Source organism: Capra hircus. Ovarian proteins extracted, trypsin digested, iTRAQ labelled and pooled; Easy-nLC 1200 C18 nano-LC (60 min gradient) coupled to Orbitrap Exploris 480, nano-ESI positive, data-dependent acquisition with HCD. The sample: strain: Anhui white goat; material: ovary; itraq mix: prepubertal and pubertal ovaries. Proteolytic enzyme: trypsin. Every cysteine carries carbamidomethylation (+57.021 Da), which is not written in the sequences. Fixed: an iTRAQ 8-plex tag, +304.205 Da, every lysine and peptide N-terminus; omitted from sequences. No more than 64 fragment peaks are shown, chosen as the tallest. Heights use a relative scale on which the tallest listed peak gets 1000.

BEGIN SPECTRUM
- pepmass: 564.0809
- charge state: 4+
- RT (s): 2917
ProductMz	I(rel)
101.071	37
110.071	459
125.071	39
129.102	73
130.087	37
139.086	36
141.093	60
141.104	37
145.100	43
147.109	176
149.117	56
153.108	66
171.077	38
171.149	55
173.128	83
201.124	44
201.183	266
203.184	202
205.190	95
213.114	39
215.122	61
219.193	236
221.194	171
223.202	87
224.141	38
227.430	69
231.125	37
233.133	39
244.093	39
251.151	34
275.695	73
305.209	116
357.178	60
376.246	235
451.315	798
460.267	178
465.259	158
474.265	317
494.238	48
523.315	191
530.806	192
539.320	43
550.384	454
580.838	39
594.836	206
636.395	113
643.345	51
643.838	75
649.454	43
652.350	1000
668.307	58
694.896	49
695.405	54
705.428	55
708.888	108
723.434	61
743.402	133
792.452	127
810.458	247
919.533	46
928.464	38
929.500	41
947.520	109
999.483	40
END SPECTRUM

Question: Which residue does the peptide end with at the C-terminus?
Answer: K, lysine.

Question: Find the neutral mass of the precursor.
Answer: (m/z − 1.00728) × 4 = 2252.294 Da.

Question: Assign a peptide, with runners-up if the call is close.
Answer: AFLSSHLQDLSTVVK (confidence 0.99)

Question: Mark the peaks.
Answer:
m/z 101.071: imm. Q
m/z 110.071: imm. H
m/z 173.128: int. LS-CO
m/z 201.124: int. LS
m/z 244.093: int. QD
m/z 251.151: int. HL
m/z 275.695: y2++
m/z 305.209: tag ion
m/z 376.246: b1
m/z 451.315: y1
m/z 465.259: b6-H2O++
m/z 474.265: b6++
m/z 523.315: b2
m/z 530.806: b7++
m/z 550.384: y2
m/z 594.836: b8++
m/z 636.395: b3
m/z 643.345: b9-H2O++
m/z 643.838: b9-NH3++
m/z 649.454: y3
m/z 652.350: b9++
m/z 705.428: b4-H2O
m/z 708.888: b10++
m/z 723.434: b4
m/z 743.402: b11-H2O++
m/z 792.452: b5-H2O
m/z 810.458: b5
m/z 929.500: b6-H2O
m/z 947.520: b6

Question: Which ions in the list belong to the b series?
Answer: b1, b2, b3, b4, b5, b6, b7, b8, b9 and b10.

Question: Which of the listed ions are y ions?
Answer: y1, y2 and y3.

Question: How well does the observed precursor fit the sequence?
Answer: Computed m/z 564.0820, giving -2.0 ppm error.

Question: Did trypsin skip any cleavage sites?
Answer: No.